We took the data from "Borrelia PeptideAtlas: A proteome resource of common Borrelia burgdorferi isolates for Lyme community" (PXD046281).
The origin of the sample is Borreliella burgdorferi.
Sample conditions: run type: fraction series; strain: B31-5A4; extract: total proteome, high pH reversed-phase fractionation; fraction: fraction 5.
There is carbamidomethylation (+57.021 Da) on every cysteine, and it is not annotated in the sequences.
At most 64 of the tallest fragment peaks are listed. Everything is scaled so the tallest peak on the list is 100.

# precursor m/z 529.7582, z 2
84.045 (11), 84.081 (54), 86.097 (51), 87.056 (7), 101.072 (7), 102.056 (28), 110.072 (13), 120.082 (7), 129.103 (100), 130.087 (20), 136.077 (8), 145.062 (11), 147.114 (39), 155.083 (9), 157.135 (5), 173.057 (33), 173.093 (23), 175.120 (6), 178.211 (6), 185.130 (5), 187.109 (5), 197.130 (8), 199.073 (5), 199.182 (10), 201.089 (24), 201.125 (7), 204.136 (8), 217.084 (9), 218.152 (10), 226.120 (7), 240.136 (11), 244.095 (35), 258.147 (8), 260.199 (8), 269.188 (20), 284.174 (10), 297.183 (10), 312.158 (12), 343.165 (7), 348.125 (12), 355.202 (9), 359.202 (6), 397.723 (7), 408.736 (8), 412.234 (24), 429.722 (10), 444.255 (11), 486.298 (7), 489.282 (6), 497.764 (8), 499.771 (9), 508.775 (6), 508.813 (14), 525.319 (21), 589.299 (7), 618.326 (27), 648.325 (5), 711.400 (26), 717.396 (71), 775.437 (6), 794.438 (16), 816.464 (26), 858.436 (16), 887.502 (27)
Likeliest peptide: AEM(+15.99)WLGAHK [99%]
PTMs: oxidation on M3; Calculated monoisotopic mass: 1057.5015 Da; Error: +0.3 ppm
Interpreted peaks:
- imm. E-H2O, 84.045
- imm. K-NH3, 84.081
- imm. L/I, 86.097
- imm. E, 102.056
- imm. H, 110.072
- y1-H2O, 129.103
- y1-NH3, 130.087
- y1, 147.114
- a2, 173.093
- b2, 201.089
- y2, 284.174
- b3, 348.125
- y7-CH4SO++, 397.723
- y4, 412.234
- y7++, 429.722
- precursor-CH4SO++, 497.764
- y5, 525.319
- y6, 711.400
- y7-CH4SO, 794.438
- y7, 858.436